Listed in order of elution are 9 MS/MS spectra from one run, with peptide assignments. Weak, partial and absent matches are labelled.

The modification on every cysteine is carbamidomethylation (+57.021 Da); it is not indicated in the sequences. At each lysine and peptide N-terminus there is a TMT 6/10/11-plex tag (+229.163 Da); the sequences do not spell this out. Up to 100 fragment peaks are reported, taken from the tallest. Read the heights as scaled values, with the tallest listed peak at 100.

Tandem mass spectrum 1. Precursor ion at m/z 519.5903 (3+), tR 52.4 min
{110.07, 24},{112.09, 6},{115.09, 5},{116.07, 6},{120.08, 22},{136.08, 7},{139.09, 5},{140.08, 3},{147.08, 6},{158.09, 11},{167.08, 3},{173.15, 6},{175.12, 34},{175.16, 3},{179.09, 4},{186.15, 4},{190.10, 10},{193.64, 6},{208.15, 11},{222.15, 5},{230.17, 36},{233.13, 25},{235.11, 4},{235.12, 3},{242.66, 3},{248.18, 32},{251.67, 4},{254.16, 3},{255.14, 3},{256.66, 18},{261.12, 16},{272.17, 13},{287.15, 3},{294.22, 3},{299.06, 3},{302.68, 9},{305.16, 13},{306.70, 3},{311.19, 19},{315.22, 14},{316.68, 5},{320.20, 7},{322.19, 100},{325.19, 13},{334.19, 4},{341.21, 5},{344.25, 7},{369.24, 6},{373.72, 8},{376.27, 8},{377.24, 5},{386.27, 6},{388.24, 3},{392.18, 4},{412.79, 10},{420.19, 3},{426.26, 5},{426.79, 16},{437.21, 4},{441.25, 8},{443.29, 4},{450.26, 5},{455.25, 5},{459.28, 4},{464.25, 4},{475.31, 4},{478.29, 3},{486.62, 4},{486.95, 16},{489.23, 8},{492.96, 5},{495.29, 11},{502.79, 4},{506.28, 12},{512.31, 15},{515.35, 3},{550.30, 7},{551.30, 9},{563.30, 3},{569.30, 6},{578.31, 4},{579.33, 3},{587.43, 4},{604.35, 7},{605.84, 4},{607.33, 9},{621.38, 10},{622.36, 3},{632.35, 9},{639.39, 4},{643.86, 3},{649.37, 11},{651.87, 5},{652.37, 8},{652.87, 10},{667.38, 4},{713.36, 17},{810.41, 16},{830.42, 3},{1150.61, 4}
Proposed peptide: RGS[+79.9663]HPYIDFR
Reliability: almost certain, 99%
Modifications: phosphorylation on S3
Peak labels: y1 +R = 175.12; y2 +F = 322.19; y3 +D = 437.21; y4 +I = 550.30; y5 +Y = 713.36; y6 +P = 810.41; b1 +R = 386.27; b1²⁺ = 193.64; b2 +G = 443.29; b2²⁺ = 222.15; y1-NH3 = 158.09; y2-NH3 = 305.16; y3-NH3 = 420.19; b2-NH3 = 426.26; b3-H3PO4 = 512.31; b3-H3PO4²⁺ = 256.66; b4-H3PO4 = 649.37; b4-H3PO4²⁺ = 325.19; b5-H3PO4²⁺ = 373.72; b6-H3PO4²⁺ = 455.25; b8-H3PO4²⁺ = 569.30; internal YID = 392.18; internal PYID = 489.23; immonium H = 110.07; immonium R-NH3 = 112.09; immonium F = 120.08; immonium Y = 136.08; whole tag = 230.17

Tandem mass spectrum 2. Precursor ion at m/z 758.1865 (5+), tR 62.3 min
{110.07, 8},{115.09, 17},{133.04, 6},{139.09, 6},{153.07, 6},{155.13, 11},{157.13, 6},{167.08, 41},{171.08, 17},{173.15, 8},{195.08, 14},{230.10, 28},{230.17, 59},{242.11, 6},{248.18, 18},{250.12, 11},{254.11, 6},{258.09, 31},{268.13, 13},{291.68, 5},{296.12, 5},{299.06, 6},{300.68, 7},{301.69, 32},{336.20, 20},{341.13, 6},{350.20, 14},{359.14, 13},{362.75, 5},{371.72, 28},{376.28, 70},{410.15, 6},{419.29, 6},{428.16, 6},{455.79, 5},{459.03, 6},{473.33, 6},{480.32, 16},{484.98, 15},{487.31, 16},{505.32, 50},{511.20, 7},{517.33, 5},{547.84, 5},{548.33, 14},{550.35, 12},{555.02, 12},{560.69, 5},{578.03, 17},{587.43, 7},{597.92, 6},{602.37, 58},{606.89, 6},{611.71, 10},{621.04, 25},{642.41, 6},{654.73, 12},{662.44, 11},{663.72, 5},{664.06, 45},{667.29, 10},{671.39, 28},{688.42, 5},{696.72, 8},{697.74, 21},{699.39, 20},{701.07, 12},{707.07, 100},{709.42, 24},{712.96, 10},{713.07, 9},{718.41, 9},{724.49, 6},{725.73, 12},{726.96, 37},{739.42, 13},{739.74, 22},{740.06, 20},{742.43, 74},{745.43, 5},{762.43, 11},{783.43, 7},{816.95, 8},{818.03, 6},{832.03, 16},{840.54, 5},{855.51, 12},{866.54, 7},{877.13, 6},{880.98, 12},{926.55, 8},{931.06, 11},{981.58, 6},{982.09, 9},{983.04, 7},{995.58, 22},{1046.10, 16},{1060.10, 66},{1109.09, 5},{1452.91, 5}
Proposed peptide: KHIKEEPLS[+79.9663]EEEPCTSTAIAS[+79.9663]PEK
Reliability: almost certain, 99%
Modifications: phosphorylation on S9 and phosphorylation on S21
Peak labels: y1 +K = 376.28; y2 +E = 505.32; y3 +P = 602.37; y3²⁺ = 301.69; b1 +K = 587.43; b2 +H = 724.49; b2²⁺ = 362.75; b3²⁺ +I = 419.29; b4²⁺ +K = 597.92; b5²⁺ +E = 662.44; b6 +E = 1452.91; b6²⁺ = 726.96; b6³⁺ = 484.98; b7³⁺ +P = 517.33; b8²⁺ +L = 832.03; b8³⁺ = 555.02; b11³⁺ +S[+79.9663]EE = 696.72; b12²⁺ +E = 1109.09; y2-H2O = 487.31; y4-H3PO4 = 671.39; y4-H3PO4²⁺ = 336.20; y5-H3PO4 = 742.43; y5-H3PO4²⁺ = 371.72; y6-H3PO4 = 855.51; y7-H3PO4 = 926.55; b9-H3PO4²⁺ = 866.54; b10-H3PO4²⁺ = 931.06; b11-H3PO4²⁺ = 995.58; b12-H3PO4²⁺ = 1060.10; internal PC-CO = 230.10; internal PC = 258.09; internal PCT-H2O = 341.13; internal PCT = 359.14; immonium H = 110.07; immonium C(cam) = 133.04; whole tag = 230.17

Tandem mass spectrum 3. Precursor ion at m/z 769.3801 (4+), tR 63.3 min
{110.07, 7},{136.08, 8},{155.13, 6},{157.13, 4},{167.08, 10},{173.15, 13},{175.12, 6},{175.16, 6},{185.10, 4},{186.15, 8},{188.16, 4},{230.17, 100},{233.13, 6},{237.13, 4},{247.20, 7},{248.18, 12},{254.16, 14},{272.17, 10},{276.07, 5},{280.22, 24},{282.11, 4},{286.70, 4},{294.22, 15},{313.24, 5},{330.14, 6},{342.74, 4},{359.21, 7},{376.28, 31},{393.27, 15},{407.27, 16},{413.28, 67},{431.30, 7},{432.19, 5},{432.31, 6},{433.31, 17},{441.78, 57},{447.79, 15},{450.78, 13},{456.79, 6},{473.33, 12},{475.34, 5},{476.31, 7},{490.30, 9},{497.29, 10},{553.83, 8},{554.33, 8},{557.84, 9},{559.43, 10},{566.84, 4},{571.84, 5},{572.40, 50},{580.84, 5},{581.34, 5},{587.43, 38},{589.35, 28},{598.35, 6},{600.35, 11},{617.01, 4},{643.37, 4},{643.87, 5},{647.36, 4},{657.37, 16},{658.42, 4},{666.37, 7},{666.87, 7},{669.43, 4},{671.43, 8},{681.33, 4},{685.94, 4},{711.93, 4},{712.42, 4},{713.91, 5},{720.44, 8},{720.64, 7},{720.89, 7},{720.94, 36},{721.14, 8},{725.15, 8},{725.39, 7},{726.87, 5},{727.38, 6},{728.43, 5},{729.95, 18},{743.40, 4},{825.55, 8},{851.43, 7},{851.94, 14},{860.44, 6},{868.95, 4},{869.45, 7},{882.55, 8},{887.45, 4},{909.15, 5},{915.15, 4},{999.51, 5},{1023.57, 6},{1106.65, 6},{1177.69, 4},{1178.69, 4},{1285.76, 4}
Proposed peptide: KPES[+79.9663]PYGNLCDAPDS[+79.9663]PRPVK
Reliability: almost certain, 99%
Modifications: phosphorylation on S4 and phosphorylation on S15
Peak labels: y1 +K = 376.28; y2 +V = 475.34; y3 +P = 572.40; y3²⁺ = 286.70; y5 +PR = 825.55; y5²⁺ = 413.28; b1 +K = 587.43; b1²⁺ = 294.22; b2²⁺ +P = 342.74; b3²⁺ +E = 407.27; y6-H3PO4²⁺ = 447.79; y8-H3PO4 = 1106.65; y8-H3PO4²⁺ = 553.83; y9-H3PO4 = 1177.69; y9-H3PO4²⁺ = 589.35; y11-H3PO4²⁺ = 726.87; y14-H3PO4²⁺ = 868.95; b4-H3PO4 = 882.55; b4-H3PO4²⁺ = 441.78; b5-H3PO4²⁺ = 490.30; b6-H3PO4²⁺ = 571.84; b7-H3PO4²⁺ = 600.35; b8-H3PO4²⁺ = 657.37; b9-H3PO4²⁺ = 713.91; b11-H3PO4²⁺ = 851.43; a1 = 559.43; internal PR = 254.16; internal CD = 276.07; internal PYGN = 432.19; immonium Y = 136.08; whole tag = 230.17; y8-H3PO4²⁺ isotope = 554.33; y11-H3PO4²⁺ isotope = 727.38; b11-H3PO4²⁺ isotope = 851.94; y14-H3PO4²⁺ isotope = 869.45; y9-H3PO4 isotope = 1178.69

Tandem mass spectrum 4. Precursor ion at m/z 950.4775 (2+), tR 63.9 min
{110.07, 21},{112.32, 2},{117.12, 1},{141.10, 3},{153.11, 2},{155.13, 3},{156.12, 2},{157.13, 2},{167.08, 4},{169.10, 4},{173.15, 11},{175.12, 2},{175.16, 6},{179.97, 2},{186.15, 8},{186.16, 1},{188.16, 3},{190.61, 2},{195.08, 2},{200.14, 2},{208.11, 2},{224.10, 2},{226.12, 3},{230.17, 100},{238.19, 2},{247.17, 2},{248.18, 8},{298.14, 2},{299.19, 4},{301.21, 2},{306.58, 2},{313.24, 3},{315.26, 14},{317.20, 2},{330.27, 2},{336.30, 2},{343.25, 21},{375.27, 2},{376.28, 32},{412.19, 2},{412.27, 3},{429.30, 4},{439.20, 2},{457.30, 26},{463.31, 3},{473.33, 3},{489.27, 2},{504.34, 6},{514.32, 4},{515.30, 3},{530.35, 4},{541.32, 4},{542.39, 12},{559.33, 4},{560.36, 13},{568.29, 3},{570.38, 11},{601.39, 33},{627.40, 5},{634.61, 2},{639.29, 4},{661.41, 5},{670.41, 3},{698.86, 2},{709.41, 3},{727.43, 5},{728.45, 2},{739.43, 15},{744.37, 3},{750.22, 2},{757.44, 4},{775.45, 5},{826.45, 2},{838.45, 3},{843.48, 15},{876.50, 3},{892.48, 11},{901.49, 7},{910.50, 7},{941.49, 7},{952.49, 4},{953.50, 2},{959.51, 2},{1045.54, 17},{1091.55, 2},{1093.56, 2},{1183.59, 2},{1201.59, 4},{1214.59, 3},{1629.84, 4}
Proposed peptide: LNLGTDSDSS[+79.9663]PQK
Reliability: highly likely, 85%
Runners-up: LNLGTDSDS[+79.9663]SPQK (less likely, 5%); LNLGTDS[+79.9663]DSSPQK (less likely, 5%)
These differ only in where the modification sits.
Modifications: phosphorylation on S10
Peak labels for the first candidate: y1 +K = 376.28; y2 +Q = 504.34; y3 +P = 601.39; b1 +L = 343.25; b2 +N = 457.30; b3 +L = 570.38; b4 +G = 627.40; b5 +T = 728.45; b6 +D = 843.48; b8 +SD = 1045.54; y4-H3PO4 = 670.41; y5-H3PO4 = 757.44; y7-H3PO4 = 959.51; b6-NH3 = 826.45; b10-H3PO4 = 1201.59; a1 = 315.26; a2 = 429.30; a3 = 542.39; precursor-H3PO4²⁺ = 901.49; whole tag = 230.17

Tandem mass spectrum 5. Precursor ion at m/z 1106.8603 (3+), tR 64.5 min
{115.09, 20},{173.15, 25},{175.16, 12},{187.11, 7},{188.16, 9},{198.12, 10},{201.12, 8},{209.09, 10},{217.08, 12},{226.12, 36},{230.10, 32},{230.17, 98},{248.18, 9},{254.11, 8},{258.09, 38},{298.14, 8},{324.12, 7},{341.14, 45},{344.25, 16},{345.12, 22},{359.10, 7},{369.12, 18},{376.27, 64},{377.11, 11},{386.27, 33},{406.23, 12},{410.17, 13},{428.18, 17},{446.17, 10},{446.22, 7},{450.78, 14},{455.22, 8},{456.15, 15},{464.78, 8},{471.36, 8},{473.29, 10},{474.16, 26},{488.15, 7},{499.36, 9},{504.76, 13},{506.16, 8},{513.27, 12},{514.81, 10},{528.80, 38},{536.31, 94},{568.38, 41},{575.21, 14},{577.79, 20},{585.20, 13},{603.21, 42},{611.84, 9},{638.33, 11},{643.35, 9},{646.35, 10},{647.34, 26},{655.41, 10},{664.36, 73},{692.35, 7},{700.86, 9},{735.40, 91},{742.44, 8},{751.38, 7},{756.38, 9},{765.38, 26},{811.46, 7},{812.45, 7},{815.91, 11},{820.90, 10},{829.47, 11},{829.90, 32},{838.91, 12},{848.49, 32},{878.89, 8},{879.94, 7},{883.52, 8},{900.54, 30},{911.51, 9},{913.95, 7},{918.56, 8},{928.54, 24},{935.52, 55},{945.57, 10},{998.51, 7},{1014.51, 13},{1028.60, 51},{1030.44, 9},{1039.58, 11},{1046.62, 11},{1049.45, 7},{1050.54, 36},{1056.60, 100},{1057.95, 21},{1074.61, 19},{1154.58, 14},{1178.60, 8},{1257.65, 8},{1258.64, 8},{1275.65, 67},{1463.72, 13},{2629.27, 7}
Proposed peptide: RISSSS[+79.9663]VQPCSEEVSTPQDSLAQCK
Reliability: less likely, 30%
Runners-up: RISSS[+79.9663]SVQPCSEEVSTPQDSLAQCK (less likely, 30%); RIS[+79.9663]SSSVQPCSEEVSTPQDSLAQCK (less likely, 20%); RISS[+79.9663]SSVQPCSEEVSTPQDSLAQCK (less likely, 15%)
These differ only in where the modification sits.
Peak labels for the first candidate: y1 +K = 376.27; y2 +C = 536.31; y3 +Q = 664.36; y4 +A = 735.40; y5 +L = 848.49; y6 +S = 935.52; y7 +D = 1050.54; y8 +Q = 1178.60; y9 +P = 1275.65; y9²⁺ = 638.33; y11 +ST = 1463.72; b1 +R = 386.27; b2 +I = 499.36; b8 = 1154.58; b8²⁺ = 577.79; b13²⁺ = 878.89; y3-H2O = 646.35; y3-NH3 = 647.34; y9-H2O = 1257.65; b3-H2O = 568.38; b4-H2O = 655.41; b5-H2O = 742.44; b6-H3PO4 = 829.47; b6-H2O²⁺ = 455.22; b7-H3PO4 = 928.54; b7-H3PO4²⁺ = 464.78; b7-H2O²⁺ = 504.76; b8-H3PO4 = 1056.60; b8-H3PO4²⁺ = 528.80; b11-H3PO4²⁺ = 700.86; b12-H3PO4²⁺ = 765.38; b13-H3PO4²⁺ = 829.90; a2 = 471.36; internal VS = 187.11; internal QP-CO = 198.12; internal IS = 201.12; internal SE = 217.08; internal QP = 226.12; internal PC-CO = 230.10; internal PC = 258.09; internal PQD = 341.14; internal PCS = 345.12; internal CSE-H2O = 359.10; internal CSE = 377.11; internal PQDS = 428.18; internal PCSE = 474.16; internal CSEE = 506.16; internal PCSEE = 603.21; whole tag = 230.17; y9-H2O isotope = 1258.64

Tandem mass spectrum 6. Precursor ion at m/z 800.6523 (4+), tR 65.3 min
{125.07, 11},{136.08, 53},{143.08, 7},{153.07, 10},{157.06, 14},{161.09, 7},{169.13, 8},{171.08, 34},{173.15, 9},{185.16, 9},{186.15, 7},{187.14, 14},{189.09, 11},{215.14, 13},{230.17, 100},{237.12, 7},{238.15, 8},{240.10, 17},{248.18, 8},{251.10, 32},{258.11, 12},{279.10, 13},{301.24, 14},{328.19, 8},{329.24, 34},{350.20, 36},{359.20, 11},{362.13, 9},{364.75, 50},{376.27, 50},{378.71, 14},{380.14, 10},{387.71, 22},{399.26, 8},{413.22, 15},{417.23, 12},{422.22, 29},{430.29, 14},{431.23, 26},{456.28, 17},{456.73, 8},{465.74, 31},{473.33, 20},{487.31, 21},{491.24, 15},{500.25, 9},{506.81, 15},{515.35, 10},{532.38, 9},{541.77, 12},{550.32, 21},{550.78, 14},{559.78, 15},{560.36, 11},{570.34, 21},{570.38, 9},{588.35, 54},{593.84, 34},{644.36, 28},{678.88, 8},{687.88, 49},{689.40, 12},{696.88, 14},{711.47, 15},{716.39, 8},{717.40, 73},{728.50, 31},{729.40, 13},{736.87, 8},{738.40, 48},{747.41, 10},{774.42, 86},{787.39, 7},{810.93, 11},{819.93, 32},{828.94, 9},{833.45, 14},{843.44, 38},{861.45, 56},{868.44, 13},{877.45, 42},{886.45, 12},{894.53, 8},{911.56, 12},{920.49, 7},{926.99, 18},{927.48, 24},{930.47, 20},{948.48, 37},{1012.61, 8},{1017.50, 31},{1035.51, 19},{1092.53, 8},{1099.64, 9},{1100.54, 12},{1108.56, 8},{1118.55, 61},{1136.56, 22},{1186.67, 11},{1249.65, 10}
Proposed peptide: VTGTEGSSSTLVDYTSTSSTGGS[+79.9663]PVRK
Reliability: almost certain, 99%
Modifications: phosphorylation on S23
Peak labels: y1 +K = 376.27; y2 +R = 532.38; y4 +PV = 728.50; y4²⁺ = 364.75; y12²⁺ = 736.87; y13²⁺ +T = 787.39; b1 +V = 329.24; b2 +T = 430.29; b3 +G = 487.31; b4 +T = 588.35; b5 +E = 717.40; b6 +G = 774.42; b7 +S = 861.45; b8 +S = 948.48; b9 +S = 1035.51; b10 +T = 1136.56; b11 +L = 1249.65; y2-NH3 = 515.35; y4-NH3 = 711.47; y5-H3PO4²⁺ = 399.26; y7-H3PO4 = 911.56; y7-H3PO4²⁺ = 456.28; y8-H3PO4 = 1012.61; y8-H3PO4²⁺ = 506.81; y9-H3PO4 = 1099.64; y9-H3PO4²⁺ = 550.32; y10-H3PO4 = 1186.67; y10-H3PO4²⁺ = 593.84; y11-H3PO4²⁺ = 644.36; y12-H3PO4²⁺ = 687.88; y13-H3PO4²⁺ = 738.40; y14-H3PO4²⁺ = 819.93; y15-H3PO4²⁺ = 877.45; y16-H3PO4²⁺ = 926.99; b4-H2O = 570.34; b7-H2O = 843.44; b8-H2O = 930.47; b9-H2O = 1017.50; b10-H2O = 1118.55; a1 = 301.24; a4 = 560.36; a5 = 689.40; a7 = 833.45; a8 = 920.49; a10 = 1108.56; internal ST-CO = 161.09; internal ST-H2O = 171.08; internal TL-CO = 187.14; internal ST = 189.09; internal TL = 215.14; internal DY-CO = 251.10; internal DY = 279.10; internal LVD = 328.19; internal DYT-H2O = 362.13; internal DYT = 380.14; immonium Y = 136.08; whole tag = 230.17; y16-H3PO4²⁺ isotope = 927.48

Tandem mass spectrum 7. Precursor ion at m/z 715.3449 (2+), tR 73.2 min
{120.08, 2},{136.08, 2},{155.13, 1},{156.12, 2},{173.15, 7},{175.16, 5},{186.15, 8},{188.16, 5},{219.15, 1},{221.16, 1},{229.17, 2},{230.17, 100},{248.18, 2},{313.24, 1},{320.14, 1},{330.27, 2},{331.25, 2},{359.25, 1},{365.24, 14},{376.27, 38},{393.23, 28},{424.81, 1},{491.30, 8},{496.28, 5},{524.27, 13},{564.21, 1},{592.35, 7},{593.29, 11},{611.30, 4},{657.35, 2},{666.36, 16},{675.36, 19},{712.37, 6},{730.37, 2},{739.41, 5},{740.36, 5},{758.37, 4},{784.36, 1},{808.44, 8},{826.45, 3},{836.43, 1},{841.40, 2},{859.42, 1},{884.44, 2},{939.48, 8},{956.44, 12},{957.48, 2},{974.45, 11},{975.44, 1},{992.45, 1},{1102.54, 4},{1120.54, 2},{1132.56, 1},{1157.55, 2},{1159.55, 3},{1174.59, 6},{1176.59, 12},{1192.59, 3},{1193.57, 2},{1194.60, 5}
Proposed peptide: YMS[+79.9663]FTDK
Reliability: almost certain, 98%
Modifications: phosphorylation on S3
Peak labels: y1 +K = 376.27; y2 +D = 491.30; y3 +T = 592.35; y4 +F = 739.41; b1 +Y = 393.23; b2 +M = 524.27; y1-NH3 = 359.25; y5-H3PO4 = 808.44; y6-H3PO4 = 939.48; b3-H3PO4 = 593.29; b4-H3PO4 = 740.36; b5-H3PO4 = 841.40; b6-H3PO4 = 956.44; a1 = 365.24; a2 = 496.28; precursor-H3PO4²⁺ = 666.36; immonium F = 120.08; immonium Y = 136.08; whole tag = 230.17

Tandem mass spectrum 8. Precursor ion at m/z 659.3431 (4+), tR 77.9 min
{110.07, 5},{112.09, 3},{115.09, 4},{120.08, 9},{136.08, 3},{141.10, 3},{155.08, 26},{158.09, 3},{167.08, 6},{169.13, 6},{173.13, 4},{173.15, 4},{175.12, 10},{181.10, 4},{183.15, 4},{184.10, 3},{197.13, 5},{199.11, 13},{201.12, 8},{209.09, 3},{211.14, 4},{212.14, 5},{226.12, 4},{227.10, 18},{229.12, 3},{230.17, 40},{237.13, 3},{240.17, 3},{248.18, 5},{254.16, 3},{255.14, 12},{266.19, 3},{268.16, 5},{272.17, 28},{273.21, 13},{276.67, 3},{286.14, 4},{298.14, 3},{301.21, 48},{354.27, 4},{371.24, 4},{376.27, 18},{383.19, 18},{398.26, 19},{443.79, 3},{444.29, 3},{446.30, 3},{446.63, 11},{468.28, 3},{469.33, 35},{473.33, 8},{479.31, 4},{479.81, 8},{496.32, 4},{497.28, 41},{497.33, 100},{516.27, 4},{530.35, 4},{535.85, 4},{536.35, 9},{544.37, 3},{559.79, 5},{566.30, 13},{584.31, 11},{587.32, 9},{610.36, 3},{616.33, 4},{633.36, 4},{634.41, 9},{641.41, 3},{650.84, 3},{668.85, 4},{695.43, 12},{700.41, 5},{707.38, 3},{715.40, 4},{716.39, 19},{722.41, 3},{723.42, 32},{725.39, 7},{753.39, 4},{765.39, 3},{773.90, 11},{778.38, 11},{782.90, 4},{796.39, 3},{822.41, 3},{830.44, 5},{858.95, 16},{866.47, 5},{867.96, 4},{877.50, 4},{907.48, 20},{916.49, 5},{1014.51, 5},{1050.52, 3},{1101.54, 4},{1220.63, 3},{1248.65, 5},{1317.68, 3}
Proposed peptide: APVPEPGLDLSLSPRPDS[+79.9663]PQPR
Reliability: highly likely, 85%
Runners-up: APVPEPGLDLSLS[+79.9663]PRPDSPQPR (less likely, 15%)
These differ only in where the modification sits.
Modifications: phosphorylation on S18
Peak labels for the first candidate: y1 +R = 175.12; y2 +P = 272.17; y4 +PQ = 497.28; b1 +A = 301.21; b2 +P = 398.26; b3 +V = 497.33; b5 +PE = 723.42; b7 +PG = 877.50; y1-NH3 = 158.09; y2-H2O = 254.16; y2-NH3 = 255.14; y5-H3PO4 = 566.30; y7-H3PO4 = 778.38; y9-H3PO4²⁺ = 516.27; y10-H3PO4²⁺ = 559.79; y11-H3PO4²⁺ = 616.33; y13-H3PO4²⁺ = 716.39; y14-H3PO4²⁺ = 773.90; y15-H3PO4²⁺ = 830.44; y16-H3PO4²⁺ = 858.95; y17-H3PO4²⁺ = 907.48; a1 = 273.21; a3 = 469.33; a5 = 695.43; precursor²⁺ = 1317.68; internal PG = 155.08; internal PV-CO = 169.13; internal LS-CO = 173.13; internal PV = 197.13; internal PE-CO = 199.11; internal LS = 201.12; internal PE-H2O = 209.09; internal PQ = 226.12; internal PE = 227.10; internal LD = 229.12; internal PGL = 268.16; internal GLD = 286.14; internal PGLD = 383.19; immonium R-NH3 = 112.09; whole tag = 230.17

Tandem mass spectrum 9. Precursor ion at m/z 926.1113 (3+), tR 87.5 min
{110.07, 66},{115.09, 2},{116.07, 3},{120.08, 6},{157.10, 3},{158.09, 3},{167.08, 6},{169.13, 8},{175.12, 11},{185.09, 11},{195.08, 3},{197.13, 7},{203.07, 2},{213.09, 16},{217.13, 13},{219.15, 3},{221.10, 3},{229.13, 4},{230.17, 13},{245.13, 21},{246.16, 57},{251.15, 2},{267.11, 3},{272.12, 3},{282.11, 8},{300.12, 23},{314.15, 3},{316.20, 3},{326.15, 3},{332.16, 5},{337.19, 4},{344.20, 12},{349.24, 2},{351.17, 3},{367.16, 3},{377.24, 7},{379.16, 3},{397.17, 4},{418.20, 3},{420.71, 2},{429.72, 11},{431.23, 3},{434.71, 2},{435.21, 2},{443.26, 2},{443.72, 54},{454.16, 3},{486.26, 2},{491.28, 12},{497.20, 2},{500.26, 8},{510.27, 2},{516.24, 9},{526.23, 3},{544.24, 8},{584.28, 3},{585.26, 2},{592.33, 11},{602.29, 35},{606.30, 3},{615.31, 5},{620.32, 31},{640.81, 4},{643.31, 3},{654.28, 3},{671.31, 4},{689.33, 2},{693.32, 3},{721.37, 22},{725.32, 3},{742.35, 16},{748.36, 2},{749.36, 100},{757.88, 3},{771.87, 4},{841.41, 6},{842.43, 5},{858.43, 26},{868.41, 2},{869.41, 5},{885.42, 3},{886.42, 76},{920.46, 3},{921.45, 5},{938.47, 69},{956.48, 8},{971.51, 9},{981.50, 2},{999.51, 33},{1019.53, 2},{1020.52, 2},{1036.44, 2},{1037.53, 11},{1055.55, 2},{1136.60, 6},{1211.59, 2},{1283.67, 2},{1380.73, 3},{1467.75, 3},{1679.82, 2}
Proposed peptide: FNEEHIPDSPFVVPVAS[+79.9663]PSGDAR
Reliability: almost certain, 99%
Modifications: phosphorylation on S17
Peak labels: y1 +R = 175.12; y2 +A = 246.16; y4 +GD = 418.20; y6 +PS = 602.29; y10 = 1036.44; b1 +F = 377.24; b2 +N = 491.28; b3 +E = 620.32; b4 +E = 749.36; b5 +H = 886.42; b5²⁺ = 443.72; b6 +I = 999.51; b6²⁺ = 500.26; b8 +PD = 1211.59; b8²⁺ = 606.30; b11²⁺ +SPF = 771.87; y1-NH3 = 158.09; y2-NH3 = 229.13; y6-H2O = 584.28; y6-NH3 = 585.26; y7-H3PO4 = 671.31; y8-H3PO4 = 742.35; y9-H3PO4 = 841.41; y10-H3PO4 = 938.47; y11-H3PO4 = 1037.53; y12-H3PO4 = 1136.60; y13-H3PO4 = 1283.67; y14-H3PO4 = 1380.73; y15-H3PO4 = 1467.75; y17-H3PO4 = 1679.82; b5-H2O = 868.41; b5-H2O²⁺ = 434.71; b5-NH3²⁺ = 435.21; b6-H2O = 981.50; b9-H2O²⁺ = 640.81; b10-H2O²⁺ = 689.33; a1 = 349.24; a3 = 592.33; a4 = 721.37; a5 = 858.43; a6 = 971.51; internal SP-CO = 157.10; internal SP-H2O = 167.08; internal VP-CO = 169.13; internal SP = 185.09; internal VP = 197.13; internal DS = 203.07; internal PD = 213.09; internal PF-CO = 217.13; internal PF = 245.13; internal HI = 251.15; internal EH = 267.11; internal PDS-H2O = 282.11; internal PDS = 300.12; internal SPF-H2O = 314.15; internal SPF = 332.16; internal PFV = 344.20; internal PDSP = 397.17; internal SPFV = 431.23; internal PFVV = 443.26; internal PDSPF = 544.24; internal PDSPFV = 643.31; immonium H = 110.07; immonium F = 120.08; whole tag = 230.17

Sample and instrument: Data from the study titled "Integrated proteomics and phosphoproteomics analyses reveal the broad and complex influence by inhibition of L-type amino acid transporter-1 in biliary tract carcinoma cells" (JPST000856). Species of origin: Homo sapiens. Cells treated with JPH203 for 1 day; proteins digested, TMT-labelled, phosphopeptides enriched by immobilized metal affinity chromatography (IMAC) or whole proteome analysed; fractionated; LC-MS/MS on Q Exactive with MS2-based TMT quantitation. Conditions of this sample: strain: HuCCT1; material: biliary tract cancer cells; extract: IMAC phosphopeptide enrichment. Proteolysis: trypsin. The mass spectrometer was Q Exactive.